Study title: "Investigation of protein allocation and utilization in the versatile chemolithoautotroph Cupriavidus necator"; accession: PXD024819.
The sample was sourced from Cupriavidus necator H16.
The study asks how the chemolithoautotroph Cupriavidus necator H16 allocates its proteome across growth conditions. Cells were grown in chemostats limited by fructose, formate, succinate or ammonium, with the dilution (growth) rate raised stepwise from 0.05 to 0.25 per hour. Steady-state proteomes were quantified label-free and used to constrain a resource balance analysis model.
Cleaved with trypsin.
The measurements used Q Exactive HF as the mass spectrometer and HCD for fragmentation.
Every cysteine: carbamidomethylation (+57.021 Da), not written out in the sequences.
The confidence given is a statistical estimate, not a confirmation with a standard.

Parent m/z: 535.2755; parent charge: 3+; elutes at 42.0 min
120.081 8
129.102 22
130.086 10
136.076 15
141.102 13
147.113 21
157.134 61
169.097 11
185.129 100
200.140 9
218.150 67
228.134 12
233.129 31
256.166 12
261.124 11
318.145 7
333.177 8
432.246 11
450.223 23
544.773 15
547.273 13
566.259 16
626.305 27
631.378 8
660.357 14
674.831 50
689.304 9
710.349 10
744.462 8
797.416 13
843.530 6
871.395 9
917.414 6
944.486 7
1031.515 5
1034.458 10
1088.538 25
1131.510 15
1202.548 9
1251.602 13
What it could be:
1. LAAPYGSFHIDVDAK: high
Formula: C74H110N18O22
Precursor error: +0.3 ppm
Share of listed intensity explained: 87%
Backbone bonds with an ion: 13 of 14
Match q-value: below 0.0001
Peak labels: 147.113 (y1), 218.150 (y2), 333.177 (y3), 432.246 (y4), 547.273 (y5), 660.357 (y6), 797.416 (y7), 944.486 (y8), 1031.515 (y9), 1088.538 (y10), 544.773 (y10 2+), 1251.602 (y11), 626.305 (y11 2+), 674.831 (y12 2+), 450.223 (y12 3+), 710.349 (y13 2+), 185.129 (b2), 256.166 (b3), 129.102 (y1-H2O), 130.086 (y1-NH3), 200.140 (y2-H2O), 157.134 (a2), 141.102 (internal AP-CO), 169.097 (internal AP), 233.129 (internal PY-CO), 261.124 (internal PY), 318.145 (internal PYG), 689.304 (internal PYGSFH), 120.081 (Imm-F), 136.076 (Imm-Y)